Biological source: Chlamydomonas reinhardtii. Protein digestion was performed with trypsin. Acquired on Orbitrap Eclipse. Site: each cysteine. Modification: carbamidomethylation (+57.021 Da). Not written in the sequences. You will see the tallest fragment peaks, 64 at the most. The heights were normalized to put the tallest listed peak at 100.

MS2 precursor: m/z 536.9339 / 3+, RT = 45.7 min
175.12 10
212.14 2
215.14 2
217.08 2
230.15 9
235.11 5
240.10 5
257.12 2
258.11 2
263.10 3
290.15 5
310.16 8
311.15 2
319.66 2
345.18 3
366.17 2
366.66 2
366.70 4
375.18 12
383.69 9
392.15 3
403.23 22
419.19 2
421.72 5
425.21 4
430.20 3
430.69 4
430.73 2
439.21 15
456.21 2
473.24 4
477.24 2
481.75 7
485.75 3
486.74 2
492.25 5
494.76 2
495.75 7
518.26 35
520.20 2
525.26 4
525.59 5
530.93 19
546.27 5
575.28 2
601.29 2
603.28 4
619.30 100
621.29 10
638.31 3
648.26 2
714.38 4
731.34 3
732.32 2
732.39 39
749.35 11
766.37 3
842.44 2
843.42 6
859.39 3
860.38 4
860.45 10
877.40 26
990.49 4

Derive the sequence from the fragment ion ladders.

Precursor (3+) at m/z 536.9339: neutral mass 1607.780 Da.

y ions: C-terminus first, starting mass water plus a proton (19.018):
y1 175.12: +156.10 = R
y2 290.15: +115.03 = D
y3 403.23: +113.08 = L/I
y4 518.26: +115.03 = D
y5 619.30: +101.04 = T
y6 732.39: +113.09 = L/I
y7 860.45: +128.06 = Q
Taking the last y ion from MH+ leaves 748.34 = an unassigned stretch

Stepping through the b ions from the N-terminus, beginning from a proton (1.007):
b2 230.15: +229.14 = perhaps K + T (order unknown)
b3 345.18: +115.03 = D
b4 492.25: +147.07 = F
b5 621.29: +129.04 = E
b6 749.35: +128.06 = Q
b7 877.40: +128.05 = Q
b8 990.49: +113.09 = L/I

So far the sequence reads (229.14 Da)DFEQQLTDLDR, with masses in place of the unread parts. I and L are not distinguished.

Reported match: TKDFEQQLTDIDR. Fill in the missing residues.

TK weighs 229.143, for the gap of 229.14.
Total: 1607.779 Da calculated, 1607.780 Da from the precursor.

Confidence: very strong
Ion assignments:
y5 619.30
y6 732.39
y4 518.26
b7 877.40
y3 403.23
parent-H2O^3 530.93
b7^2 439.21
b6^2 375.18
b6 749.35
b5 621.29
y7 860.45
y1 175.12
b2 230.15
y5^2 310.16
b8^2 495.75
y7-NH3 843.42
y2 290.15
internal DF-CO 235.11
y7-H2O^2 421.72
internal EQ-H2O 240.10
b9^2 546.27
b4 492.25
b8 990.49
b7-NH3 860.38
b7-NH3^2 430.69
y6-H2O 714.38
b5-H2O 603.28
y6^2 366.70
y8-H2O^2 485.75
internal DF 263.10
b7-H2O^2 430.20
internal DFE 392.15
b3 345.18
b6-H2O 731.34
b7-H2O 859.39
internal DFEQ 520.20
y5-H2O 601.29
b6-H2O^2 366.17
y7-H2O 842.44
internal QQ 257.12
b2-H2O 212.14
b5^2 311.15
y7^2 430.73
internal EQ 258.11
b6-NH3 732.32
y8^2 494.76
internal TD 217.08
b8-H2O^2 486.74
internal LT 215.14
b6-NH3^2 366.66